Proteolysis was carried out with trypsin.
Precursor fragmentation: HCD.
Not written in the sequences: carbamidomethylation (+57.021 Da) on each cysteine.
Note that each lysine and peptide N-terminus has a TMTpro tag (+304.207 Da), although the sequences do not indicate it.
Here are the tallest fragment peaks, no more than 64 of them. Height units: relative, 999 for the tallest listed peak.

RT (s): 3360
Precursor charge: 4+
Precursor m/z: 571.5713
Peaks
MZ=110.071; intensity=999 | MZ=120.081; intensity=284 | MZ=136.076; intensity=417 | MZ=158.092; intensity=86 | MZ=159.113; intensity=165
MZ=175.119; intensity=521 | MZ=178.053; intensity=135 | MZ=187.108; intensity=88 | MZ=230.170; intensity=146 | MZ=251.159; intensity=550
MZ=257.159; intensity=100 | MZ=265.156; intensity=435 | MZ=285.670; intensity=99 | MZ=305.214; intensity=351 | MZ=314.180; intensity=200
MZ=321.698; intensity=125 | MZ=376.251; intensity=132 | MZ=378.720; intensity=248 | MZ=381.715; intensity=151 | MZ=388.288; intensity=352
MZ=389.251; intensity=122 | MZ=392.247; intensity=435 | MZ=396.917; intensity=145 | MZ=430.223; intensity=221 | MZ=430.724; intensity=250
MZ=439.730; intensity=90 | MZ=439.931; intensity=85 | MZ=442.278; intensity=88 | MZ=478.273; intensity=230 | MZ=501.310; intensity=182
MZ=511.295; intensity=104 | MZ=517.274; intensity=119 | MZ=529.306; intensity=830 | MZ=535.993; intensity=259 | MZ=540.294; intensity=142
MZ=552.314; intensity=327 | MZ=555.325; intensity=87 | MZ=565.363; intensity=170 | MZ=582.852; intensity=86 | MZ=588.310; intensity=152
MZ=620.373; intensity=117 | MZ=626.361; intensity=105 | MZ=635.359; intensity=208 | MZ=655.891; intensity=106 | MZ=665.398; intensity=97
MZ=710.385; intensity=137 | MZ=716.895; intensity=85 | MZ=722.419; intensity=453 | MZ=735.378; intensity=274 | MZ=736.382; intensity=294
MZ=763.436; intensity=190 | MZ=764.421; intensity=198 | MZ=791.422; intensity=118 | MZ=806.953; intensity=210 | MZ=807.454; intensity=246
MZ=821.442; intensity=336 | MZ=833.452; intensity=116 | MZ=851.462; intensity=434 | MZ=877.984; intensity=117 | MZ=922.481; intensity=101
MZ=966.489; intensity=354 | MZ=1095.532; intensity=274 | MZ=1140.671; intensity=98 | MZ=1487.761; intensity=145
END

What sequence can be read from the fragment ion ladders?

The precursor at m/z 571.5713 with charge 4+ has a neutral mass of 2282.256 Da.

With water plus a proton (19.018) as the starting point, the y ladder from the C-terminus reads:
y1 175.119: +156.101 = R
y3 389.251: +214.132 = a gap consistent with L/I + T
y4 552.314: +163.063 = Y
y5 665.398: +113.084 = L/I
y6 722.419: +57.021 = G
y7 851.462: +129.043 = E
y8 966.489: +115.027 = D
y9 1095.532: +129.043 = E
From the end of the y ladder to the whole peptide (MH+): 1187.73 = a gap, left open

b ions read from the N-terminal end; the starting point is a proton (1.007):
b1 392.247: +391.240 = S with the terminal +304.21
b2 529.306: +137.059 = H

The complement of y 1095.532 lies 659.43 from b 529.306: a gap, left open

From these steps alone: SH{659.43}EDEGLY{214.132}R. Leu and Ile weigh the same, so both are written L.

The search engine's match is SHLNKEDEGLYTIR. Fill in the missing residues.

The gap of 659.43 is LNK(+304.21), calculated 659.429.
The gap of 214.132 is TI, calculated 214.132.
Calculated mass 2282.252 Da; observed 2282.256 Da.

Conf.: 99%
Annotation: 175.119 y1, 389.251 y3, 552.314 y4, 665.398 y5, 722.419 y6, 851.462 y7, 966.489 y8, 1095.532 y9, 764.421 y10^2, 821.442 y11^2, 877.984 y12^2, 392.247 b1, 529.306 b2, 265.156 b2^2, 321.698 b3^2, 378.720 b4^2, 396.917 b5^3, 439.931 b6^3, 478.273 b7^3, 540.294 b9^3, 158.092 y1-NH3, 833.452 y7-H2O, 511.295 b2-H2O, 501.310 a2, 791.422 int(NKED), 110.071 imm. H, 136.076 imm. Y, 305.214 tag ion